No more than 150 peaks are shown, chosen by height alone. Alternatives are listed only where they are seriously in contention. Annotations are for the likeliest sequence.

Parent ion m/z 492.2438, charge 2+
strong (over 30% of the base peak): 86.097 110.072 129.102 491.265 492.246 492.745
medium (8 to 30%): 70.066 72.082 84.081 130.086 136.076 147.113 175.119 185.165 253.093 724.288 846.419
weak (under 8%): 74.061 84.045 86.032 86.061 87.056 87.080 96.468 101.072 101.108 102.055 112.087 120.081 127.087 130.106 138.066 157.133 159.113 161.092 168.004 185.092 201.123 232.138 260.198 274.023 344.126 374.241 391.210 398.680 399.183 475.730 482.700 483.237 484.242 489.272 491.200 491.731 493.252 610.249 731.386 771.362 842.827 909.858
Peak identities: y1 (147.113), y2 (260.198), y3 (374.241), y4 (489.272), y6 (731.386), y7 (846.419), b2 (253.093), b5 (610.249), b6 (724.288), y1-H2O (129.102), y1-NH3 (130.086), p-H2O^2 (483.237), p^2 (492.246), imm. E-H2O (84.045), imm. K-NH3 (84.081), imm. L/I (86.097), imm. N (87.056), imm. K (101.108), imm. E (102.055), imm. H (110.072), y1-H2O isotope (130.106), p^2 isotope (492.745)
Best hit: HDLEN(+0.98)NLK
Assignment confidence: 98%
Elemental formula: C41H66N12O16 | Error: +1.1 ppm | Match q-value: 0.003

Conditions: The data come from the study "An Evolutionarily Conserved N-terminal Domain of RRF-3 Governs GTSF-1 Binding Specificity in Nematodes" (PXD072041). The study covers Caenorhabditis briggsae and Pristionchus pacificus. Recorded for this sample: material: whole animals (gravid adults); genotype: wild type; treatment: IgG control (rabbit IgG); time: adult; extract: immunoprecipitation. enzyme=trypsin. Tandem mass spectra were obtained on Q Exactive Plus by means of HCD fragmentation.